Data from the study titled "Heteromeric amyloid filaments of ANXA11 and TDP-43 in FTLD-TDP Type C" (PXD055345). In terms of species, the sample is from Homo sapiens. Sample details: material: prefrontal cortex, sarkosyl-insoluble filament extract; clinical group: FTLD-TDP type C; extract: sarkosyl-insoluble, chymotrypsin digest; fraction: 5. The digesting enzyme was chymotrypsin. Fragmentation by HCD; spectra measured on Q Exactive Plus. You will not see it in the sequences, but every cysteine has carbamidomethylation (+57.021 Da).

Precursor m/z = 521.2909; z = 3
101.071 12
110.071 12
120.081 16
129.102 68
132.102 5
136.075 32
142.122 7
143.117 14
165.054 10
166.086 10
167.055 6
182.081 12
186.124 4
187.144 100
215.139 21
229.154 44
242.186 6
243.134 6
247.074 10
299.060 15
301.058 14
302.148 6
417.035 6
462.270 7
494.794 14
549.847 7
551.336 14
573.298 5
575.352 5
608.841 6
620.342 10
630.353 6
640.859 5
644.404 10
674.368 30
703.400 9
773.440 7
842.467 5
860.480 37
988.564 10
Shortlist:
1. TIMDIKSESGLRVL, 0.99
Molecular formula: C67H120N18O22S
Calculated monoisotopic mass: 1560.8545 Da
Precursor mass error: -2.3 ppm
Intensity explained: 44%
Cleavages seen: 8 of 13
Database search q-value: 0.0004
Organism: Homo sapiens
Observed mass: 1560.851 Da
Residues the ladder does not order: T1-I2, S9-V13
Peak annotations:
187.144: a2+
860.480: y8+
674.368: y12++
215.139: b2+
494.794: y9++
551.336: y10++
644.404: y6+
988.564: y9+
247.074: internal MD
773.440: y7+
608.841: y11++
242.186: internal IK
132.102: y1+
842.467: y8-H2O+